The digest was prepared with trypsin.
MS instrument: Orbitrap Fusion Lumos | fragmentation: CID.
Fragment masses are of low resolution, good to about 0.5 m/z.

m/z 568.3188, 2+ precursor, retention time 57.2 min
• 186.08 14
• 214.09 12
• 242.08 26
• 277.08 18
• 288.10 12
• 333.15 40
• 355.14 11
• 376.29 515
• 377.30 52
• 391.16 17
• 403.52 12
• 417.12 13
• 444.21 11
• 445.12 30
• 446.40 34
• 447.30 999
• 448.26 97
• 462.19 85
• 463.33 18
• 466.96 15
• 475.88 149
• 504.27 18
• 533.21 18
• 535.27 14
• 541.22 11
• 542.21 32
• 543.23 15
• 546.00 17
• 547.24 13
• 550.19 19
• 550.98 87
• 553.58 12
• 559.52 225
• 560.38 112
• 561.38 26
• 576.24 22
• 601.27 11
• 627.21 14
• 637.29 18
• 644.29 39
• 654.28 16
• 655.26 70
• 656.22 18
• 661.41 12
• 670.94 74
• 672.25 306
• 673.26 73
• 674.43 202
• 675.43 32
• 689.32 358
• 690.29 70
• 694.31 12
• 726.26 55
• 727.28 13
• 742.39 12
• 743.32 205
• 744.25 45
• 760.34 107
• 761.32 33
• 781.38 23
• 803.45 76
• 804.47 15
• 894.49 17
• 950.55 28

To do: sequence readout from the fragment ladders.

The precursor's neutral mass is 1134.623 Da, given m/z 568.3188 and charge 2+.

We read the y series from the C-terminus, starting from water plus a proton (19.018):
y1 376.29: +357.27 = K(+229.16)
y2 447.30: +71.01 = A
y3 560.38: +113.08 = L/I
y4 674.43: +114.05 = N
y5 803.45: +129.02 = E
y6 950.55: +147.10 = F
MH+ minus the last y ion: 185.08 = perhaps A + N, or G + Q (order unknown)

b fragments, read from the N-terminus, starting with one proton (1.007):
b? 333.15: +332.14 = a stretch of undetermined residues
b? 462.19: +129.04 = E
b? 576.24: +114.05 = N
b? 689.32: +113.08 = L/I
b? 760.34: +71.02 = A
Final b -> MH+ less water: 357.28 = K(+229.16)

That gives [185.08]FENLAK(tmt); these steps do not settle the rest. Read L as L or I.

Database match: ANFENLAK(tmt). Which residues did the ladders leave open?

Gap 185.08 -> AN (185.080)
The whole peptide comes to 1134.624 Da, against 1134.623 measured.

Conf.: 99%
Identified fragments:
- y2, 447.30
- y1, 376.29
- b6, 689.32
- b6-NH3, 672.25
- prec-H2O++, 559.52
- b7-NH3, 743.32
- y4, 674.43
- y6++, 475.88
- y3, 560.38
- b7, 760.34
- y2 M+1, 448.26
- b4, 462.19
- y5, 803.45
- b6-NH3 M+1, 673.26
- b6 M+1, 690.29
- y1 M+1, 377.30
- b7-NH3 M+1, 744.25
- b3, 333.15
- b7 M+1, 761.32
- y4 M+1, 675.43
- b4-NH3, 445.12
- y6, 950.55
- y3 M+1, 561.38
- b5, 576.24
- b4 M+1, 463.33
- y5 M+1, 804.47